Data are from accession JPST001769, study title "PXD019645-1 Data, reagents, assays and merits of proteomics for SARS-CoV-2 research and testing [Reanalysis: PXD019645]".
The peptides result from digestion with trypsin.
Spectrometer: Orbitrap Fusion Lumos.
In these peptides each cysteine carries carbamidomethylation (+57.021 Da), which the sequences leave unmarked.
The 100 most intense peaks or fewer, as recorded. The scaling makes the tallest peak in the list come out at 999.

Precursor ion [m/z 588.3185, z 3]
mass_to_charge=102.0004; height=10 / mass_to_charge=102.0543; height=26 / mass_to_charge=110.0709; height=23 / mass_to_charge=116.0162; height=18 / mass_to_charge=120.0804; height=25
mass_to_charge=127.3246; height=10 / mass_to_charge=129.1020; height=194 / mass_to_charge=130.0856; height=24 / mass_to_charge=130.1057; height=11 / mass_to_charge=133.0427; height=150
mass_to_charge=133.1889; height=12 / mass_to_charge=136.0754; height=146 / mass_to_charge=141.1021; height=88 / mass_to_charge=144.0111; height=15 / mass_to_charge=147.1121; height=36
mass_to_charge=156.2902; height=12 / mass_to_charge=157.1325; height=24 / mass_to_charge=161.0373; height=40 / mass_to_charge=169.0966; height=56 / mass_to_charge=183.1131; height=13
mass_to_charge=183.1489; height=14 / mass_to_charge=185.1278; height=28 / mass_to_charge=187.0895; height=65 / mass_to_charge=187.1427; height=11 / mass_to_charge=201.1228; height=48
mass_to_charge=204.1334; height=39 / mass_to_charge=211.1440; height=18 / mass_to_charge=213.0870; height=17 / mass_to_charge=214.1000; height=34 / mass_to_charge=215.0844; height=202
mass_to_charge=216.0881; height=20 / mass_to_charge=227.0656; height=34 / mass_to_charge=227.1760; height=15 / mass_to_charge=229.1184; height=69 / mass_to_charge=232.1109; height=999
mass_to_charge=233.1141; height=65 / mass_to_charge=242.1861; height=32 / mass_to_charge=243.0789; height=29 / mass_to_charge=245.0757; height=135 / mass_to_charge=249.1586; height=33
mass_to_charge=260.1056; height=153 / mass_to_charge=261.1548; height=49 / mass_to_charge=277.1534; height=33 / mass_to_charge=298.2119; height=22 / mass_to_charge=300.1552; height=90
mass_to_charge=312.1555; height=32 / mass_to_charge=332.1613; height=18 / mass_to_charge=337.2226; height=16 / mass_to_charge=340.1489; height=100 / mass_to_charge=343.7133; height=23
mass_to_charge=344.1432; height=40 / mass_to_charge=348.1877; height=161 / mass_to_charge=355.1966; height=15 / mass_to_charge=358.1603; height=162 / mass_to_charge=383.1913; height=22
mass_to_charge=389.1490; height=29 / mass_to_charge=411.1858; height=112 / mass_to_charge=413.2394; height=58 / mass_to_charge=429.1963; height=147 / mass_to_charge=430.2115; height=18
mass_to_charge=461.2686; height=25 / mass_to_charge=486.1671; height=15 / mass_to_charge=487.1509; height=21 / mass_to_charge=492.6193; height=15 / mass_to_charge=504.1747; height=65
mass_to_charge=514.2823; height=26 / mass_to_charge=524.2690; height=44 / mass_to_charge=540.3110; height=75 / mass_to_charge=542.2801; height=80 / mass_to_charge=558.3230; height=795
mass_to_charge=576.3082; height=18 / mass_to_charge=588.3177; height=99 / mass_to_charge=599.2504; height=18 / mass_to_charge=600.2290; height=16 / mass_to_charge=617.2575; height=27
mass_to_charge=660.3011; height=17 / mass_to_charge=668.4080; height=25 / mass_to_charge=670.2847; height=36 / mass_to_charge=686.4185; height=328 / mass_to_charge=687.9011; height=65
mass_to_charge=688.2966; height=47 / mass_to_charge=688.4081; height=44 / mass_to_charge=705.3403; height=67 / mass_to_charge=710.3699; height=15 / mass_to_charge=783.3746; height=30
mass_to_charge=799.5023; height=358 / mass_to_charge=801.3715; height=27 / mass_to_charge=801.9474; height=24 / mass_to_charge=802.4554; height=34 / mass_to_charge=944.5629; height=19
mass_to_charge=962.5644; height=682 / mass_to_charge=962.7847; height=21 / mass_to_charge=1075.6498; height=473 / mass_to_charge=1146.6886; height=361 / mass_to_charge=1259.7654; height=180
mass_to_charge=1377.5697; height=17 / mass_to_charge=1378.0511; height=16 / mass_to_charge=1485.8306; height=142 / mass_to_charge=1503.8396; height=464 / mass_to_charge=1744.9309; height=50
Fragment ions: imm(E) (102.0543), y1-H2O+ (129.1020), y1-NH3+ (130.0856), y1-H2O+ isotope (130.1057), a1+ (133.0427), imm(Y) (136.0754), y1+ (147.1121), internal LA-CO (157.1325), internal LS-H2O (183.1131), internal PL-CO (183.1489), internal LA (185.1278), internal LS (201.1228), y2+ (204.1334), internal PL (211.1440), internal ED-H2O (227.0656), internal VE (229.1184), a2+ (232.1109), a2+ isotope (233.1141), internal LK (242.1861), internal ED (245.0757), internal LY-CO (249.1586), b2+ (260.1056), y3+ (261.1548), internal LY (277.1534), internal LAL (298.2119), internal DLA (300.1552), internal EDL-H2O (340.1489), y7++ (343.7133), internal VED (344.1432), y4+ (348.1877), internal PLSG (355.1966), internal EDL (358.1603), b3+ (389.1490), internal DLAL (413.2394), internal EDLA (429.1963), y5+ (461.2686), b4-H2O+ (486.1671), b4+ (504.1747), y6-H2O+ (540.3110), y6+ (558.3230), parent+++ (588.3177), b5-H2O+ (599.2504), b5+ (617.2575), a6+ (660.3011), y7-H2O+ (668.4080), b6-H2O+ (670.2847), y7+ (686.4185), y13++ (687.9011), b6+ (688.2966), y13++ isotope (688.4081), b7-H2O+ (783.3746), y8+ (799.5023), b7+ (801.3715), y9-H2O+ (944.5629), y9+ (962.5644), y10+ (1075.6498), y11+ (1146.6886), y12+ (1259.7654), y14-H2O+ (1485.8306), y14+ (1503.8396)
Possible identities:
#1 CVEDLALYLKPLSGGK, 0.99
Mods: only the fixed ones
Elemental formula: C79H131N19O24S
Explained intensity: 85%
Bond coverage: 14 of 15
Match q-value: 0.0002
Order not shown by the fragments: C1-V2